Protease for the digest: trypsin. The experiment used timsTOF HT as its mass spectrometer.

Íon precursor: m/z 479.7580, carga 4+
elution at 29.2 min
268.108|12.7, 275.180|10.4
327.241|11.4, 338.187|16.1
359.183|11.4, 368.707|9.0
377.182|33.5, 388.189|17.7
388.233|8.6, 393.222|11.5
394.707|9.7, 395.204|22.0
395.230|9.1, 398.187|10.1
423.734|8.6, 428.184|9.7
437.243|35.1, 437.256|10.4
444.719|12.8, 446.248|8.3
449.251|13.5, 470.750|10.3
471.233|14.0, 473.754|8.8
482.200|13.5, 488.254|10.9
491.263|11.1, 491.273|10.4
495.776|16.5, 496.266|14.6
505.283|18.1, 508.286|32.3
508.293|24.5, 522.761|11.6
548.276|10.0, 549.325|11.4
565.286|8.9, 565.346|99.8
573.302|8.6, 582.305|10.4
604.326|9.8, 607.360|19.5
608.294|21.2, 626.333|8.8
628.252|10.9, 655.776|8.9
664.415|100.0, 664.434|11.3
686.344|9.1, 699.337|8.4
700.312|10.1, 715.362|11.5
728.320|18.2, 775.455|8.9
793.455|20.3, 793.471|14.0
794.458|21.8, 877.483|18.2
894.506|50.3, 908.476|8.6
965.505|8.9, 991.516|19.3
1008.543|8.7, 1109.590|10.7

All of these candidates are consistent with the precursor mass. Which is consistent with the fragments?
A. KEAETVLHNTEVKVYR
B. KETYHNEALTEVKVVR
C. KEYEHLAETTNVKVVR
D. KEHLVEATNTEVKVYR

D: KEHLVEATNTEVKVYR.

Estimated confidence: 99%
Peak annotations: internal-VKV at 327.24, y2 at 338.19, b6++ at 368.71, y6-H2O++ at 388.23, b3 at 395.20, y3 at 437.26, b4-NH3 at 491.26, y8-H2O++ at 495.78, y8-NH3++ at 496.27, b4 at 508.29, y4 at 565.35, y10-NH3++ at 582.31, b5 at 607.36, y5 at 664.42, y6-H2O at 775.46, y6 at 793.46, y7-NH3 at 877.48, y7 at 894.51, b8 at 908.48, y8-NH3 at 991.52, y8 at 1008.54, y9 at 1109.59